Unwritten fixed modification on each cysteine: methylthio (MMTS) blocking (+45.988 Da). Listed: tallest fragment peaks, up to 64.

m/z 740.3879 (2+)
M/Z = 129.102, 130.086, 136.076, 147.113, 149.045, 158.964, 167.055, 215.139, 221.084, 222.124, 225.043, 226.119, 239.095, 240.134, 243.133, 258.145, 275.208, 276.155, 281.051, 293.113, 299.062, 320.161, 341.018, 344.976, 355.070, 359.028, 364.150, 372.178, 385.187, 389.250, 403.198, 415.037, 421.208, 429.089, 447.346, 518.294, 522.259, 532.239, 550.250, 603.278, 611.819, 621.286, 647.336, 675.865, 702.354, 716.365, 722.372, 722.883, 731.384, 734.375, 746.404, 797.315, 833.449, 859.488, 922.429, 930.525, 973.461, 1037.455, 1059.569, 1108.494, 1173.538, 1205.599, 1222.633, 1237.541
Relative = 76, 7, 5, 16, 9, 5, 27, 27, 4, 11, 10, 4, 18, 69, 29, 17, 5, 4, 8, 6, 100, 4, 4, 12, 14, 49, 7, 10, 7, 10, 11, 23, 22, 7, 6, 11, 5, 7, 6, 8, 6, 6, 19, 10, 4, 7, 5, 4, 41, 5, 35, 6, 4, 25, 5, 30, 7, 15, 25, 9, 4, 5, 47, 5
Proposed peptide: EKYEAIVEENKK - 99%
Mods: none
Calculated monoisotopic mass: 1478.7617 Da
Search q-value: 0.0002
Order taken from the database: none
What each peak is:
- y1-H2O, 129.10
- y1-NH3, 130.09
- imm. Y, 136.08
- y1, 147.11
- b2-H2O, 240.13
- b2, 258.15
- y2, 275.21
- internal YE, 293.11
- internal YEA, 364.15
- y3, 389.25
- b3-H2O, 403.20
- b3, 421.21
- y4, 518.29
- a4, 522.26
- b4-H2O, 532.24
- b4, 550.25
- y10++, 611.82
- b5, 621.29
- y5, 647.34
- y11++, 675.87
- b6-H2O, 716.37
- precursor-H2O++, 731.38
- b6, 734.38
- y6, 746.40
- y7, 859.49
- y8, 930.53
- y9, 1059.57
- y10-NH3, 1205.60
- y10, 1222.63

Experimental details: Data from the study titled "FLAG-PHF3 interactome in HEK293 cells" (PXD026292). The sample was prepared from Homo sapiens. Conditions of this sample: strain: HEK293T; material: cells (anti-FLAG immunoprecipitate); treatment: empty vector control; time: 48 h after transfection; extract: glycine eluate, trypsin digest. The sample was digested using trypsin. Spectra were acquired by HCD fragmentation; the instrument was Q Exactive.